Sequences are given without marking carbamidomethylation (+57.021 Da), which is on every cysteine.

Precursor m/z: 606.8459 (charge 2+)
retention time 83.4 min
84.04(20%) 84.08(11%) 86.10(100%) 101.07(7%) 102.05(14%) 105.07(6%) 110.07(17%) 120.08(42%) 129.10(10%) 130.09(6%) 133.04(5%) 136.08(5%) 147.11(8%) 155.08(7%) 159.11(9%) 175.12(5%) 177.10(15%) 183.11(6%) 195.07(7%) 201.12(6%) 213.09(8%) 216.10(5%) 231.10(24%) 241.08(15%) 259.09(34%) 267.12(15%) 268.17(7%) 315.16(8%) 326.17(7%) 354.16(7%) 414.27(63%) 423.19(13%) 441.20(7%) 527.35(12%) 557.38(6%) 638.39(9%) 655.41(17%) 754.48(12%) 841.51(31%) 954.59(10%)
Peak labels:
* 147.11 = y1
* 414.27 = y4
* 527.35 = y5
* 655.41 = y6
* 754.48 = y7
* 841.51 = y8
* 954.59 = y9
* 259.09 = b2
* 129.10 = y1-H2O
* 130.09 = y1-NH3
* 638.39 = y6-NH3
* 241.08 = b2-H2O
* 354.16 = b3-H2O
* 441.20 = b4-H2O
* 102.05 = a1
* 231.10 = a2
* 155.08 = int. PG
* 183.11 = int. IS-H2O
* 201.12 = int. IS
* 268.17 = int. LPG
* 315.16 = int. SVQ
* 84.04 = E-H2O immonium
* 84.08 = K-NH3 immonium
* 86.10 = L/I immonium
* 101.07 = Q immonium
Peptide: EEISVQLPGIK
Reliability: 0.99
Mods: none | Precursor error: +0.9 ppm | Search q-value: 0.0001 | Species: Helicobacter pylori | Observed mass: 1211.677 Da | Stretches of unproven order: P8-I10

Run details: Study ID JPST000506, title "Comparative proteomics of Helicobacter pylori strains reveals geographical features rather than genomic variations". Recorded for this sample: organism: Helicobacter pylori. enzyme=trypsin.